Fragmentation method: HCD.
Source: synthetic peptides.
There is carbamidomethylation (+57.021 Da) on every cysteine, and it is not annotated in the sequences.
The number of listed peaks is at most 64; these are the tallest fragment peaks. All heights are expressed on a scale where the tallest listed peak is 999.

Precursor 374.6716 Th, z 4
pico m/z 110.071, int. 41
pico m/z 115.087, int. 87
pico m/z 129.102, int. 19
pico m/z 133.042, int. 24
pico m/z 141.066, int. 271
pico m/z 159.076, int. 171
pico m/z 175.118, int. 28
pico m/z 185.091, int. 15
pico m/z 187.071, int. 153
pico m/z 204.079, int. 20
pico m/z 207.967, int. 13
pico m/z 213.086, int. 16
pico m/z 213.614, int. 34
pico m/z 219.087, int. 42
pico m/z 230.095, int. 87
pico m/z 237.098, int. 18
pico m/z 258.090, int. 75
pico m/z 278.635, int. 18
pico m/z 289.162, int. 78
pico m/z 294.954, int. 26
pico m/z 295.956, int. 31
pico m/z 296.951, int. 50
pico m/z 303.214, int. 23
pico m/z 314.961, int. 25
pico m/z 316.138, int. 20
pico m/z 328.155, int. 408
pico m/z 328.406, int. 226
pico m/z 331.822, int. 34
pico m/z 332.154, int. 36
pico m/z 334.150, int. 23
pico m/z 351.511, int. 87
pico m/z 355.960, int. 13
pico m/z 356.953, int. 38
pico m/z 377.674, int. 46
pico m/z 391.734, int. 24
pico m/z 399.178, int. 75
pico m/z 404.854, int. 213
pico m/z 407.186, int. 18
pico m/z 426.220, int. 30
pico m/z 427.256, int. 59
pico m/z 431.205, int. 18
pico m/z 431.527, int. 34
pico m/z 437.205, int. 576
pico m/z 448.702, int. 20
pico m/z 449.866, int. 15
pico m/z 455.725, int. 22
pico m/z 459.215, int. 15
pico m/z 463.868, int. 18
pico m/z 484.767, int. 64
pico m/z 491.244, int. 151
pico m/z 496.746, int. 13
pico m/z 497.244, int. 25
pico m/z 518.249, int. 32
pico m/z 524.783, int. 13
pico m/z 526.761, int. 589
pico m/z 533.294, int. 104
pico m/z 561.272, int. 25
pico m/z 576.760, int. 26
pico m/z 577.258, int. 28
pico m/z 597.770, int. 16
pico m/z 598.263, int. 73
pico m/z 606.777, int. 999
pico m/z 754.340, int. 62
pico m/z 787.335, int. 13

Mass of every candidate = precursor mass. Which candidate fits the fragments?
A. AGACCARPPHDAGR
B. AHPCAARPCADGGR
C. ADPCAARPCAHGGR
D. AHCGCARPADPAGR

C
b and y ions matched to peaks: 1 for A, 3 for B, 14 for C and 1 for D.

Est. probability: 0.99
Fragment matches: imm. H = 110.071; imm. C(cam) = 133.042; a2 = 159.076; y1 = 175.118; internal-DP-CO = 185.091; b2 = 187.071; internal-DP = 213.086; y4(2+) = 213.614; internal-PC-CO = 230.095; internal-PC = 258.090; y3 = 289.162; y12(4+) = 328.155; y12(4+) 13C = 328.406; y10(3+) = 351.511; y7(2+) = 377.674; y11(3+) = 404.854; y4 = 426.220; y12(3+) = 437.205; y8(2+) = 455.725; internal-CAAR = 459.215; y9(2+) = 491.244; y10-NH3(2+) = 518.249; y10(2+) = 526.761; y11-NH3(2+) = 598.263; y11(2+) = 606.777; y7 = 754.340